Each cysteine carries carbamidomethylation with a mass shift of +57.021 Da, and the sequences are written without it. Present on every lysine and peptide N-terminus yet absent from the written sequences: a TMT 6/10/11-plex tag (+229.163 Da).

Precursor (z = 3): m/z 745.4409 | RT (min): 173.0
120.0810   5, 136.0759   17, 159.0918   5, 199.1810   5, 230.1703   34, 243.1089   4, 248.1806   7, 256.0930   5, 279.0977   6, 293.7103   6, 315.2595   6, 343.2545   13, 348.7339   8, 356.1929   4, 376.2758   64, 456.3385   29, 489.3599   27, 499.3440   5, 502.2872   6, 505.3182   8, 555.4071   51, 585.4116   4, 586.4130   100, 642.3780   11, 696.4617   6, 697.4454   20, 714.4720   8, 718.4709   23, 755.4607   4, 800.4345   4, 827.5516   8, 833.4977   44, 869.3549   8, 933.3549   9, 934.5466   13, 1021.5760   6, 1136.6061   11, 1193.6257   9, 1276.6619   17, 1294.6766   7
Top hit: LLVYDTSDGTLLQPLK (confident)
Chemical formula: C97[13C]8H174N20[15N]2O30 | Explained intensity: 85% | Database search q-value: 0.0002 | Taxon: Homo sapiens
Interpreted peaks:
376.2758  y_1 +K
489.3599  y_2 +L
586.4130  y_3 +P
293.7103  y_3^2
714.4720  y_4 +Q
827.5516  y_5 +L
343.2545  b_1 +L
456.3385  b_2 +L
555.4071  b_3 +V
718.4709  b_4 +Y
833.4977  b_5 +D
934.5466  b_6 +T
1021.5760  b_7 +S
1136.6061  b_8 +D
1193.6257  b_9 +G
1294.6766  b_10 +T
696.4617  y_4-H2O
697.4454  y_4-NH3
642.3780  y_10-NH3^2
1276.6619  b_10-H2O
315.2595  a_1
279.0977  YD internal
136.0759  imm. Y
230.1703  cleaved tag

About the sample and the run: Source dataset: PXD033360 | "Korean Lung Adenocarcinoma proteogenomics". In terms of species, the sample is from Homo sapiens. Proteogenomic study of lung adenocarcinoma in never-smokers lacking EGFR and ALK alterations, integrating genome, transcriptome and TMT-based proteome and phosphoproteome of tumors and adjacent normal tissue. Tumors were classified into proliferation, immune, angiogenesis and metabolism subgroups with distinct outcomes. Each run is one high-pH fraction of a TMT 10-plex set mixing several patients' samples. Sample conditions: material: lung tissue; clinical group: never-smoker lung adenocarcinoma without EGFR or ALK alteration; extract: tryptic peptides, high-pH reversed-phase fraction, global proteome; fraction: 17. Proteolysis: trypsin. Data were collected with HCD fragmentation on Q Exactive.